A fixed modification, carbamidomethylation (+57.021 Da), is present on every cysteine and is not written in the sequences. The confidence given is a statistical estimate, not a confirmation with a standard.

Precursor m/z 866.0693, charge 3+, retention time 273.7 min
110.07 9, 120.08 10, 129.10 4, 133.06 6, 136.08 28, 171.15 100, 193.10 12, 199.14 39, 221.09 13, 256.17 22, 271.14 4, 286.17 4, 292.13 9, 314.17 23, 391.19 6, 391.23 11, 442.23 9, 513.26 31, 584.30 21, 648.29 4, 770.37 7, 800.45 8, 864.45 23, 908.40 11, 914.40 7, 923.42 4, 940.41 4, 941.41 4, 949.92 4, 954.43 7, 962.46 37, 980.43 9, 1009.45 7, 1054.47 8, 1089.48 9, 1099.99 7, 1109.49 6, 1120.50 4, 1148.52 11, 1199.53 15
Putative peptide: VVGYAFDQVDDHLQTPYHETVY
P(correct): 0.90
Mods: none; Theoretical neutral mass: 2595.1918 Da; Bond coverage: 7 of 21; From protein: GSK3B-interacting protein (GSKIP, Q9P0R6); Location: 87-108; Species: Homo sapiens; Precursor neutral mass: 2595.186 Da; Residues the ladder does not order: A5-F6, D7-Q14, P16-Y17, H18-Y22
Fragment assignments: a2 171.15; b2 199.14; b9-NH3 962.46; Y immonium 136.08; b3 256.17; y20²⁺ 1199.53; internal GY 221.09; internal GY-CO 193.10; y7 908.40; F immonium 120.08; H immonium 110.07; y16²⁺ 980.43; y18²⁺ 1089.48; internal GYA 292.13; y15-NH3²⁺ 914.40; y8 1009.45; y5 648.29; y9-NH3 1120.50

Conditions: Biological source: Homo sapiens. Experimental condition: extract: multidrug inhibitor bead kinase enrichment; method: 2 m monolithic silica-C18 column, Q Exactive. Fragmentation = HCD.